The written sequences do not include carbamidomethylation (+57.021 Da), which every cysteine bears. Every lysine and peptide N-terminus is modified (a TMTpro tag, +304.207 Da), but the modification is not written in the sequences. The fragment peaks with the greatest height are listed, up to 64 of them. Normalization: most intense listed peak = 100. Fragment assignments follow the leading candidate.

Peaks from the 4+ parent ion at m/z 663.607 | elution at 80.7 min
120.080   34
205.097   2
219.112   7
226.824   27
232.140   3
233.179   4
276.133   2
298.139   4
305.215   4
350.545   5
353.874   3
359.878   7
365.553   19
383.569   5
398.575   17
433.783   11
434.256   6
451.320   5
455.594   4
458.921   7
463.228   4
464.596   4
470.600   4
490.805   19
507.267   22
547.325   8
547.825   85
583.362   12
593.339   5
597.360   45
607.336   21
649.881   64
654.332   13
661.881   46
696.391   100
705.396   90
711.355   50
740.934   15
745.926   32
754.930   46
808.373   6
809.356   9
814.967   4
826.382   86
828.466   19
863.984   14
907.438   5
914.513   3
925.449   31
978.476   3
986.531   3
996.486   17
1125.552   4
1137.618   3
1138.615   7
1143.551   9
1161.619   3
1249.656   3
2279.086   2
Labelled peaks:
120.080,Imm-F
205.097,internal-GF
219.112,internal-FA
232.140,y2
276.133,internal-GFA
305.215,intact tag
433.783,b2²⁺
434.256,b1
463.228,y9²⁺
490.805,b3²⁺
507.267,y5
547.825,b4²⁺
597.360,b5²⁺
654.332,y6
661.881,b6²⁺
696.391,b7-H2O²⁺
705.396,b7²⁺
711.355,y7
745.926,b8-H2O²⁺
754.930,b8²⁺
809.356,y8-NH3
826.382,y8
828.466,b9²⁺
863.984,b10²⁺
925.449,y9
996.486,y10
1143.551,y11
Top candidate: EKNNVESVFAVN[Deamidated]GFGFAGR (0.99)
Monoisotopic mass: 2650.4000 Da | Intensity explained: 74% | Cleavages seen: 15 of 18 | Measured neutral mass: 2650.399 Da | Order not fixed by the main ion series: G15-A17, G18-R19

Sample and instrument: The protein sample was treated with trypsin for digestion. Analysis was carried out on Orbitrap Fusion Lumos.